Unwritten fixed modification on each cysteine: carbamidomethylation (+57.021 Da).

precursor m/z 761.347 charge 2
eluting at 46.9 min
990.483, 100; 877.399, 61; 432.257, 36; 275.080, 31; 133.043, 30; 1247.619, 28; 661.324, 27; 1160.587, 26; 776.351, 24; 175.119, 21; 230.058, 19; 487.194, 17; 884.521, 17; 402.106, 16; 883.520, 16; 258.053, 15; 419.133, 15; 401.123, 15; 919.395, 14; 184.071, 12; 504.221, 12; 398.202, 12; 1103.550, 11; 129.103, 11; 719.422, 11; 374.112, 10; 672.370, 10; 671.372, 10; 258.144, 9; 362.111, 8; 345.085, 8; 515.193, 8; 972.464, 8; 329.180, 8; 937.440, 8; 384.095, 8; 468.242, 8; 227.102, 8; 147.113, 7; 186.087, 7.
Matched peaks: [(133.043, "a1"), (175.119, "y1"), (258.053, "b2-NH3"), (258.144, "internal SGI"), (275.080, "b2"), (345.085, "b3-NH3"), (362.111, "b3"), (401.123, "b4-H2O"), (402.106, "b4-NH3"), (419.133, "b4"), (432.257, "y4"), (515.193, "b5-NH3"), (661.324, "y6"), (776.351, "y7"), (877.399, "y8"), (972.464, "y9-H2O"), (990.483, "y9"), (1160.587, "y11"), (1247.619, "y12")]
Candidate sequences: {"CNSGILTDNDGTVR": "almost certain, 99%"}
Molecular formula: C59H100N20O25S
Calculated mass: 1520.6889 Da
From protein: Pro-apoptotic serine protease NMA111 (NMA111, P53920)
Location: 702-715
Neutral mass: 1520.679 Da

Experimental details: Sample: Saccharomyces cerevisiae. Sample conditions: strain: S288c (ATCC 204508); material: tryptic digest of whole cells with spiked-in protein digests; spike-in mixture: sample 1. Proteolysis: trypsin. For these measurements the instrument was Q Exactive and fragmentation was done by HCD.